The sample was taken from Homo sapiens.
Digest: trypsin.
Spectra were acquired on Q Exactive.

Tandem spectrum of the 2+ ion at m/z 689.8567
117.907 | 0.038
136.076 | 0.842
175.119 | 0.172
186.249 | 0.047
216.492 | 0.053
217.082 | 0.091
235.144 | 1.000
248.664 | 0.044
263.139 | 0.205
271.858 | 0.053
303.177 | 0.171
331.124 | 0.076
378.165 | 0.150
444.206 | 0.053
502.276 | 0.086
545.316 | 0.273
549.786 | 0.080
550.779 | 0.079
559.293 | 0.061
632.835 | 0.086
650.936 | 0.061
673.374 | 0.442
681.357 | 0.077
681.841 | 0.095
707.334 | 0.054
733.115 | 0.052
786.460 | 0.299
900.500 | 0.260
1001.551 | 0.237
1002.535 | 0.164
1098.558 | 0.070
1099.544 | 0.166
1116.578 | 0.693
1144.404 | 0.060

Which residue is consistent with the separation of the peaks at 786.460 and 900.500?
Subtraction gives 114.040, which matches the residue mass of asparagine (N) (114.043).

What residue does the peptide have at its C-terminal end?
Arginine (R).

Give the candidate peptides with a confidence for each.
YVDTNLQK(gg)QR, probability 99%

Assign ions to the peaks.
175.119 = y1 | 303.177 = y2 | 545.316 = y3 | 673.374 = y4 | 786.460 = y5 | 900.500 = y6 | 1001.551 = y7 | 1116.578 = y8 | 263.139 = b2 | 378.165 = b3 | 1098.558 = y8-18 | 1099.544 = y8-17 | 549.786 = y8-18^2 | 235.144 = a2 | 217.082 = int. DT | 331.124 = int. DTN | 444.206 = int. DTNL | 136.076 = imm Y

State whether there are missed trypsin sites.
No missed cleavages.